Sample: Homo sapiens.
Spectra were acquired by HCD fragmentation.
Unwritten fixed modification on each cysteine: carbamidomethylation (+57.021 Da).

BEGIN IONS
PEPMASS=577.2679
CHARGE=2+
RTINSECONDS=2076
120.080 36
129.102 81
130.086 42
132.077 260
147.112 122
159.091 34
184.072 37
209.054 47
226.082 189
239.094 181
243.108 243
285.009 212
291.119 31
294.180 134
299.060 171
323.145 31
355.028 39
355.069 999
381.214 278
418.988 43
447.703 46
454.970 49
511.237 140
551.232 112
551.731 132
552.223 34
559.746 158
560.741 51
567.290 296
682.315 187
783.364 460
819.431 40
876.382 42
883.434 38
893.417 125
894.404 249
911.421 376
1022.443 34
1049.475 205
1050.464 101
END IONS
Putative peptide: NQQTDWSFK (0.99)
Modified residues: none; Monoisotopic mass: 1152.5200 Da; Error: +1.1 ppm; Bonds covered: 7 of 8; Residues whose order the peaks leave open: N1-Q2
Peak identities: y1 at 147.112; y2 at 294.180; y3 at 381.214; y4 at 567.290; y5 at 682.315; y6 at 783.364; y7 at 911.421; b2 at 243.108; y1-18 at 129.102; y1-17 at 130.086; y7-18 at 893.417; y7-17 at 894.404; y7-17^2 at 447.703; y8-18^2 at 511.237; b2-17 at 226.082; Imm-F at 120.080; Imm-W at 159.091